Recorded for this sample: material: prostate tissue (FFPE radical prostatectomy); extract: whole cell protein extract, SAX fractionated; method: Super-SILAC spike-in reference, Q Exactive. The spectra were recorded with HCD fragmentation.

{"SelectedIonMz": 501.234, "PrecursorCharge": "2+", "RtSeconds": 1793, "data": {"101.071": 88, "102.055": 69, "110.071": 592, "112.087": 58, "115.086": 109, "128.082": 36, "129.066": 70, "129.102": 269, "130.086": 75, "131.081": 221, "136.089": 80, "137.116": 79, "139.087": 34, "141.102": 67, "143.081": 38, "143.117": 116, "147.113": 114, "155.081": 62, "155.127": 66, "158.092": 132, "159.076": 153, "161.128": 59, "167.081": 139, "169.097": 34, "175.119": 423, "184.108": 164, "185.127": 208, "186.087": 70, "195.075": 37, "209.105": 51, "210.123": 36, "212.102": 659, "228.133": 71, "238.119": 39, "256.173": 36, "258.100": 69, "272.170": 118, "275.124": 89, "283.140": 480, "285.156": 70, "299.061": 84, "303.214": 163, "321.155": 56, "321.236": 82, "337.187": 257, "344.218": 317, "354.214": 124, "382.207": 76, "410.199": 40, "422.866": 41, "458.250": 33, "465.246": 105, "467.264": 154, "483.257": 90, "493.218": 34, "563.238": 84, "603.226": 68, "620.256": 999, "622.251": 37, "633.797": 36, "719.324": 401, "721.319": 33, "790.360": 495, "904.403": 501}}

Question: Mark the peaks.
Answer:
  175.119 y1 +R
  563.238 y4 +NC[Carbamidomethyl]N
  620.256 y5 +G
  719.324 y6 +V
  790.360 y7 +A
  904.403 y8 +N
  212.102 b2 +PN
  283.140 b3 +A
  382.207 b4 +V
  158.092 y1-NH3
  603.226 y5-NH3
  195.075 b2-NH3
  184.108 a2
  354.214 a4
  186.087 internal NA
  228.133 internal AVG
  285.156 internal NAV
  112.087 immonium R-NH3

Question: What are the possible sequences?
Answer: {"PNAVGNC[Carbamidomethyl]NR": 0.99}

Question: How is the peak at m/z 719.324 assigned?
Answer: The peak at m/z 719.324 is y6: the last 6 residues (VGNCNR), charge 1+.

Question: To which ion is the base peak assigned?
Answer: That's y5 at m/z 620.256, in other words the last 5 residues (GNCNR), charge 1+.

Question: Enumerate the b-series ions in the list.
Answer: b2, b3 and b4.